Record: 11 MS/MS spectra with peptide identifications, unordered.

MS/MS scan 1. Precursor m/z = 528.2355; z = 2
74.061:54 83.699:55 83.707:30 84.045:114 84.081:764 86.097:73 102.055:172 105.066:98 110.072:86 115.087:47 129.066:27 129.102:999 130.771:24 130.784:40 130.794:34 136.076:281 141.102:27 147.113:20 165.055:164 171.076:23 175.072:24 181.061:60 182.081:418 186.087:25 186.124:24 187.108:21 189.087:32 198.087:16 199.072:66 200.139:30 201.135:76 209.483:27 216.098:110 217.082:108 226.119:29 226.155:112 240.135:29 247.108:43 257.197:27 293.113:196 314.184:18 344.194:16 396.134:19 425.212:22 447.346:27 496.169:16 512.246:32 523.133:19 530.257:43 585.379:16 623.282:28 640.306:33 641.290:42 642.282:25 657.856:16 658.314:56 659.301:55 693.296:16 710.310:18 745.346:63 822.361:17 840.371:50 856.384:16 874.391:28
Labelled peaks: {"y1+ +Y": 182.081, "y7+": 840.371, "b2+ +SQ": 216.098, "b3+ +K": 344.194, "b6+ +GQE": 658.314, "b7+ +S": 745.346, "b8+ +E": 874.391, "y2-H2O+": 293.113, "y7-H2O+": 822.361, "b2-H2O+": 198.087, "b2-NH3+": 199.072, "b5-NH3+": 512.246, "b6-H2O+": 640.306, "b6-NH3+": 641.290, "b8-H2O+": 856.384, "int QKG": 314.184, "imm. E-H2O": 84.045, "imm. K-NH3": 84.081, "imm. E": 102.055, "imm. Y": 136.076}
Best match: SQKGQESEY
Confidence in the match: 98%
Could also be: none
Calculated mass: 1054.4567 Da

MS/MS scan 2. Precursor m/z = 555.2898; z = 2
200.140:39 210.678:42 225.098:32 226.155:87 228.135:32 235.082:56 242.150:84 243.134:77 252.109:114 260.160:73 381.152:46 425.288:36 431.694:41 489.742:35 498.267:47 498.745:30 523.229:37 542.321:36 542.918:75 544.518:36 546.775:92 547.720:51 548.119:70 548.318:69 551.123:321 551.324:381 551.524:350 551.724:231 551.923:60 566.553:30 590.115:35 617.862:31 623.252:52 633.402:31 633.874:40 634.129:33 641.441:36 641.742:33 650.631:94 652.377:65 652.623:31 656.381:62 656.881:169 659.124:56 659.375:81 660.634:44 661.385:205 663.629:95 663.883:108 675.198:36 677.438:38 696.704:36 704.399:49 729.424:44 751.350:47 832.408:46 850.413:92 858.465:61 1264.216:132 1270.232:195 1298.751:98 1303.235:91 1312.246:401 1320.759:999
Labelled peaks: {"y2+ +QL": 260.160, "y6+": 729.424, "y7+ +E": 858.465, "y8++ +H": 498.267, "b2+ +NH": 252.109, "b3+ +E": 381.152, "b5+ +NQ": 623.252, "b6+ +K": 751.350, "b7+ +V": 850.413, "b8++ +Q": 489.742, "y2-H2O+": 242.150, "y2-NH3+": 243.134, "b2-NH3+": 235.082, "b7-H2O+": 832.408, "prec-NH3++": 546.775}
Best match: NHENQKVQL
Confidence in the match: 90%
Could also be: none
Calculated mass: 1108.5625 Da

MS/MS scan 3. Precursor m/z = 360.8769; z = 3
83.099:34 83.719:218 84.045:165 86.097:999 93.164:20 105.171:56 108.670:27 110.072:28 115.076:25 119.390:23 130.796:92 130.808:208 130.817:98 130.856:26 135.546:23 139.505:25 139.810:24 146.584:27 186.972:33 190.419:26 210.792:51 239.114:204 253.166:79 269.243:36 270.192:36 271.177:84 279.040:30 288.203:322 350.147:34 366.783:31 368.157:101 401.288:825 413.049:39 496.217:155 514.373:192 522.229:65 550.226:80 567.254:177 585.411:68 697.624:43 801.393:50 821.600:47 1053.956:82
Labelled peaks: {"y2+ +RL": 288.203, "y3+ +L": 401.288, "y4+ +I": 514.373, "y5+ +A": 585.411, "b2+ +TH": 239.114, "b3+ +E": 368.157, "b4+ +Q": 496.217, "b5+ +A": 567.254, "y2-H2O+": 270.192, "y2-NH3+": 271.177, "b3-H2O+": 350.147, "b5-NH3+": 550.226, "imm. E-H2O": 84.045, "imm. L/I": 86.097, "imm. H": 110.072}
Best match: THEQAILRL
Confidence in the match: 99%
Could also be: none
Calculated mass: 1079.6087 Da

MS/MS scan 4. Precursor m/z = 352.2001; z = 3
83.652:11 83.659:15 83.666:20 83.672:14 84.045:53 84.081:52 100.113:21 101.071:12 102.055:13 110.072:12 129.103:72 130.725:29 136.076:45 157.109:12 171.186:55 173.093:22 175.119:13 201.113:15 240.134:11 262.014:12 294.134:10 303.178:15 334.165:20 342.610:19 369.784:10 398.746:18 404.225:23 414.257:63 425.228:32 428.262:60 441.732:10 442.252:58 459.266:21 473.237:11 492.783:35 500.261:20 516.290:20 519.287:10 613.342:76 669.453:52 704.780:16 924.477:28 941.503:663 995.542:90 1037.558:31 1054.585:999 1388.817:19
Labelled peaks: {"y4+": 459.266, "y5+ +G": 516.290, "y6+ +P": 613.342, "b2++ +RR": 157.109, "b3+ +E": 442.252, "b3-NH3+": 425.228, "a3+": 414.257, "prec+": 1054.585, "imm. E-H2O": 84.045, "imm. E": 102.055}
Best match: RREPGGNRL
Confidence in the match: 90%
Could also be: none
Calculated mass: 1053.5792 Da

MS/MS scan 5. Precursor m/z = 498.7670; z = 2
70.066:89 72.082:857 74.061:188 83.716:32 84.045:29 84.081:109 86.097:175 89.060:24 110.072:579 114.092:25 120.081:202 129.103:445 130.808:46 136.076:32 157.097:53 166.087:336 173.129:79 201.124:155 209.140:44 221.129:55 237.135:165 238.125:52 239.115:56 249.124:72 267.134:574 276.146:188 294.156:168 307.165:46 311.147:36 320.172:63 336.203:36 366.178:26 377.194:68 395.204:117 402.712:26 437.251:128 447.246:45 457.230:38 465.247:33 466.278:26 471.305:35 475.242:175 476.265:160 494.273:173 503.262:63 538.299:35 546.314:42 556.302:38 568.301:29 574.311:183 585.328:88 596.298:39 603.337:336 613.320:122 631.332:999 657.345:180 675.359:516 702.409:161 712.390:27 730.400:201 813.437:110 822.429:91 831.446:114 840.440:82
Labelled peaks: {"y1+ +F": 166.087, "y2+ +T": 267.134, "y4+ +HV": 503.262, "y7+ +HTV": 840.440, "b2+ +GV": 157.097, "b3+ +H": 294.156, "b4+ +T": 395.204, "b5+ +V": 494.273, "b6+ +H": 631.332, "b7+ +V": 730.400, "b8+ +T": 831.446, "y2-H2O+": 249.124, "y7-H2O+": 822.429, "b3-H2O+": 276.146, "b4-H2O+": 377.194, "b5-H2O+": 476.265, "b6-H2O+": 613.320, "b6-H2O++": 307.165, "b7-H2O+": 712.390, "b8-H2O+": 813.437, "a2+": 129.103, "a5+": 466.278, "a6+": 603.337, "a7+": 702.409, "int TV-CO": 173.129, "int TV": 201.124, "int VH-CO": 209.140, "int VH": 237.135, "int HT": 239.115, "int VHV": 336.203, "int VHTV": 437.251, "int HTVH": 475.242, "imm. V": 72.082, "imm. T": 74.061, "imm. H": 110.072, "imm. F": 120.081}
Best match: GVHTVHVTF
Confidence in the match: 99%
Could also be: none
Calculated mass: 995.5189 Da

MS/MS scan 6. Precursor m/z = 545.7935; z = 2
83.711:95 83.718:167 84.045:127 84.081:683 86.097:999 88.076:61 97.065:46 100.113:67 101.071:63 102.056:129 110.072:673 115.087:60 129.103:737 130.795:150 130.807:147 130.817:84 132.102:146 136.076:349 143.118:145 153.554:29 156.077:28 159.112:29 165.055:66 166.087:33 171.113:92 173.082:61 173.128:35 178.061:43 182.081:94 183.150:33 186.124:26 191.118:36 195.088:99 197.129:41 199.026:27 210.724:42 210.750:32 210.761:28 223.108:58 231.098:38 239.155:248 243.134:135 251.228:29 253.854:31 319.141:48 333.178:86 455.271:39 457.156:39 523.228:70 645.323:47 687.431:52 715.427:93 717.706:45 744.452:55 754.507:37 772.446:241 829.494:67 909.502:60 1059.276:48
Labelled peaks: {"y1+ +Y": 182.081, "y2+ +H": 319.141, "y4+ +FG": 523.228, "b2+ +IG": 171.113, "b4+ +QR": 455.271, "b6+ +IF": 715.427, "b7+ +G": 772.446, "b8+ +H": 909.502, "a2+": 143.118, "a6+": 687.431, "a7+": 744.452, "imm. Q-NH3": 84.045, "imm. L/I": 86.097, "imm. Q": 101.071, "imm. H": 110.072, "imm. Y": 136.076}
Best match: IGQRIFGHY
Confidence in the match: 99%
Could also be: none
Calculated mass: 1089.5720 Da

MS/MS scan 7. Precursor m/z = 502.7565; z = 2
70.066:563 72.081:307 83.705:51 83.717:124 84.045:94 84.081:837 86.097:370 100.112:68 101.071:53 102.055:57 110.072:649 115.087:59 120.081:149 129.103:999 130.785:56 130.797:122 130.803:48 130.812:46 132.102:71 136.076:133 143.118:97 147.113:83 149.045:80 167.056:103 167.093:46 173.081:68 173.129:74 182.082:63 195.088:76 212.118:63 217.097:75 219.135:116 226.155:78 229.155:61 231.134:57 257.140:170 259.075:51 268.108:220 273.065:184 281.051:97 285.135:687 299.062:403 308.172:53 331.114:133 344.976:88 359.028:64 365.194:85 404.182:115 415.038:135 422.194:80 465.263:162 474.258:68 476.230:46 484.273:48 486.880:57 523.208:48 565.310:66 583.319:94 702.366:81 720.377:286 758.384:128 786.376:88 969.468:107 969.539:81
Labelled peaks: {"y1+ +L": 132.102, "y2+ +S": 219.135, "y6+": 583.319, "y7+ +H": 720.377, "b2+ +FH": 285.135, "b3+ +H": 422.194, "b7+": 786.376, "y6-H2O+": 565.310, "y7-H2O+": 702.366, "b3-H2O+": 404.182, "a2+": 257.140, "a7+": 758.384, "int HGL": 308.172, "int HGLG": 365.194, "imm. L/I": 86.097, "imm. H": 110.072, "imm. F": 120.081}
Best match: FHHGLGHSL
Confidence in the match: 99%
Could also be: none
Calculated mass: 1003.4988 Da

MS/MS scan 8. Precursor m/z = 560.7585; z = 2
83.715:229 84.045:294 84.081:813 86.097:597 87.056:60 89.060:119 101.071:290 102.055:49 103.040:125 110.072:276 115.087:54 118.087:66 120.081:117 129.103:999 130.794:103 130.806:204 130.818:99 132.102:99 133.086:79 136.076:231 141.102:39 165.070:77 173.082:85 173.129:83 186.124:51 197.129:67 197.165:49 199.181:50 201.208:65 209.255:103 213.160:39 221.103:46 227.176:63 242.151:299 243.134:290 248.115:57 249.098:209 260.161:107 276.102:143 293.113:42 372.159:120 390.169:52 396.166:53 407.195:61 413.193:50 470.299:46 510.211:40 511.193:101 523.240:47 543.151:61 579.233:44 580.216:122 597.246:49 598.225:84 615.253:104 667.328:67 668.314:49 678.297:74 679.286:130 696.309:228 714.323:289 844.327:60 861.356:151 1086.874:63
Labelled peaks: {"y1+ +L": 132.102, "y2+ +Q": 260.161, "y3+ +M[Oxidation]": 407.195, "b3+ +QHF": 413.193, "b5+ +DS": 615.253, "b6+ +V": 714.323, "b7+ +M[Oxidation]": 861.356, "y2-H2O+": 242.151, "y2-NH3+": 243.134, "y3-NH3+": 390.169, "b2-H2O+": 248.115, "b2-NH3+": 249.098, "b3-NH3+": 396.166, "b4-H2O+": 510.211, "b4-NH3+": 511.193, "b5-H2O+": 597.246, "b5-NH3+": 598.225, "b6-H2O+": 696.309, "b7-NH3+": 844.327, "a1+": 101.071, "imm. Q-NH3": 84.045, "imm. L/I": 86.097, "imm. H": 110.072, "imm. F": 120.081}
Best match: QHFDSVM[Oxidation]QL
Confidence in the match: 99%
Could also be: none
Calculated mass: 1119.5019 Da

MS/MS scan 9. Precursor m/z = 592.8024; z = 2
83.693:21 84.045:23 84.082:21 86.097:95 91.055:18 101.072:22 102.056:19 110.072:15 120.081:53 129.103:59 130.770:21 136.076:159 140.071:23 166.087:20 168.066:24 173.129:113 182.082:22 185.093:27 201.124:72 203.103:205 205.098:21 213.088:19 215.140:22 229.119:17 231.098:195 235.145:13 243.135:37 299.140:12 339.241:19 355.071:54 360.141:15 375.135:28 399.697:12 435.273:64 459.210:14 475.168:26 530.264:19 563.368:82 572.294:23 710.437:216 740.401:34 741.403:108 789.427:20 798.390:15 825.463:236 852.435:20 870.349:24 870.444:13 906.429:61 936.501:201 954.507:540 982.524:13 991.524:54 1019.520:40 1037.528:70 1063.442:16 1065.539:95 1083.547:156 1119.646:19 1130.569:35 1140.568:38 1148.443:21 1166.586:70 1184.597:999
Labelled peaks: {"y1+ +F": 166.087, "y3+ +RL": 435.273, "y4+ +K": 563.368, "y5+ +F": 710.437, "y6+ +D": 825.463, "y7+ +E": 954.507, "y8+ +E": 1083.547, "b2+ +TE": 231.098, "b3+ +E": 360.141, "b4+ +D": 475.168, "b7+ +FKR": 906.429, "b8+ +L": 1019.520, "y7-H2O+": 936.501, "y8-H2O+": 1065.539, "b2-H2O+": 213.088, "a2+": 203.103, "a8+": 991.524, "prec+": 1184.597, "imm. E-H2O": 84.045, "imm. K-NH3": 84.082, "imm. L/I": 86.097, "imm. E": 102.056, "imm. F": 120.081}
Best match: TEEDFKRLF
Confidence in the match: 99%
Could also be: none
Calculated mass: 1183.5873 Da

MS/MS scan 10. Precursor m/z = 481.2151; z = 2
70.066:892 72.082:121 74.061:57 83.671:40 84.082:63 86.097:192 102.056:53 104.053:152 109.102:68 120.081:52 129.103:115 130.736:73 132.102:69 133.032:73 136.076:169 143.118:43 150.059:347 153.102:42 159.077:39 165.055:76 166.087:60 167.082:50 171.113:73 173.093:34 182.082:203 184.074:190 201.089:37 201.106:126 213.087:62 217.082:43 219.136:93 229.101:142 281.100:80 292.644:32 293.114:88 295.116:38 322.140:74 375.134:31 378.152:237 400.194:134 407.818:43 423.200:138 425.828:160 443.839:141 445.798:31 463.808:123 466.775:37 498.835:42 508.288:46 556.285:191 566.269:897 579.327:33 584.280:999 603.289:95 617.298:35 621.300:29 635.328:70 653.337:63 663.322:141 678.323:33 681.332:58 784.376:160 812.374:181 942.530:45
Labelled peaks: {"y1+ +M": 150.059, "y2+ +M": 281.100, "y3+ +P": 378.152, "b4+": 400.194, "b6+ +PS": 584.280, "b6++": 292.644, "b7+ +P": 681.332, "b8+ +M": 812.374, "b6-H2O+": 566.269, "b7-H2O+": 663.322, "a6+": 556.285, "a7+": 653.337, "a8+": 784.376, "int PM-CO": 201.106, "int PM": 229.101, "imm. P": 70.066, "imm. M": 104.053}
Best match: RDGAPSPMM
Confidence in the match: 98%
Could also be: none
Calculated mass: 960.4157 Da

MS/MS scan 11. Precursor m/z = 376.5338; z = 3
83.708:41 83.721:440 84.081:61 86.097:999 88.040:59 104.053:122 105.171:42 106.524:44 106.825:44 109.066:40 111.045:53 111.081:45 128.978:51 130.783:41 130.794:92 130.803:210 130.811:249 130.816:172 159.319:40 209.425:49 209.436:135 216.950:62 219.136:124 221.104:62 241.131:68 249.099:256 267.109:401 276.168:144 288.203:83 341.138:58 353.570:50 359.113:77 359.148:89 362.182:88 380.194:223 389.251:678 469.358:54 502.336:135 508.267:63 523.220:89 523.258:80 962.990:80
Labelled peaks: {"y2+ +RL": 288.203, "y3+ +T": 389.251, "y4+ +L": 502.336, "b2+ +EH": 267.109, "b3+ +I": 380.194, "b2-H2O+": 249.099, "b3-H2O+": 362.182, "imm. L/I": 86.097, "imm. D": 88.040, "imm. M": 104.053}
Best match: EHIMDLTRL
Confidence in the match: 99%
Could also be: none
Calculated mass: 1126.5805 Da

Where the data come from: The biological source of the sample is Homo sapiens. The samples were not digested with a protease. Which instrument? Q Exactive HF.